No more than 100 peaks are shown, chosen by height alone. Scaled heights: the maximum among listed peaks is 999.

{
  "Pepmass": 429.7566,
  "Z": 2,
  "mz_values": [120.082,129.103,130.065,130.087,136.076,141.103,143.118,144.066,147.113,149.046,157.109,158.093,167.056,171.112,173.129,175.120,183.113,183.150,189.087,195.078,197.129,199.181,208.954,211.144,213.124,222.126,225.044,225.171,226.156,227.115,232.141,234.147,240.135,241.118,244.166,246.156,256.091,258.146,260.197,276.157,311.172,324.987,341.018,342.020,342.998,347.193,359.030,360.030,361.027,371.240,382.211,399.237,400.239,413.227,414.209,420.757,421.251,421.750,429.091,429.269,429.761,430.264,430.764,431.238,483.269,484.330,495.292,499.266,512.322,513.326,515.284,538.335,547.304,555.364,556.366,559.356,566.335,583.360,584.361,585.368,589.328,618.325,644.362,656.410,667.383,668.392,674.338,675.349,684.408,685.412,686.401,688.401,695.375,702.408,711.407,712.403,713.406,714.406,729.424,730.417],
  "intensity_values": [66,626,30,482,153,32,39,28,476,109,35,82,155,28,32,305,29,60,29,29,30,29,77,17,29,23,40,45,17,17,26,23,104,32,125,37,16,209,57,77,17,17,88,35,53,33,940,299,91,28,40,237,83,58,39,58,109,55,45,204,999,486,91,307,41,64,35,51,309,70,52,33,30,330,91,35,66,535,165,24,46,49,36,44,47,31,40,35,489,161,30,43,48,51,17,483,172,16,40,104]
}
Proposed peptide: RLELAEK (confidence 99%)
Modifications: none | Molecular formula: C37H67N11O12 | Share of listed intensity explained: 58% | Cleavages seen: 6 of 6 | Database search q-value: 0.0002 | Neutral mass: 857.499 Da | Order not shown by the fragments: none
Ions assigned:
429.761 → precursor++
129.103 → y(1)-H2O+
583.360 → b(5)+
684.408 → a(6)+
430.264 → precursor++ 13C
712.403 → b(6)+
130.087 → y(1)-NH3+
147.113 → y(1)+
555.364 → a(5)+
512.322 → b(4)+
399.237 → b(3)+
258.146 → y(2)-H2O+
713.406 → b(6)+ 13C
584.361 → b(5)+ 13C
685.412 → a(6)+ 13C
430.764 → precursor++ 13C2
556.366 → a(5)+ 13C
400.239 → b(3)+ 13C
276.157 → y(2)+
513.326 → b(4)+ 13C
566.335 → b(5)-NH3+
484.330 → a(4)+
420.757 → precursor-H2O++
702.408 → y(6)+
695.375 → b(6)-NH3+
589.328 → y(5)+
382.211 → b(3)-NH3+
495.292 → b(4)-NH3+
347.193 → y(3)+
371.240 → a(3)+
585.368 → b(5)+ 13C2
714.406 → b(6)+ 13C2

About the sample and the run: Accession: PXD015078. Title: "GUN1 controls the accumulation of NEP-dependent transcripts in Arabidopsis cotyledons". Taxon: Arabidopsis thaliana. Digestion: trypsin. Spectra were acquired on Q Exactive.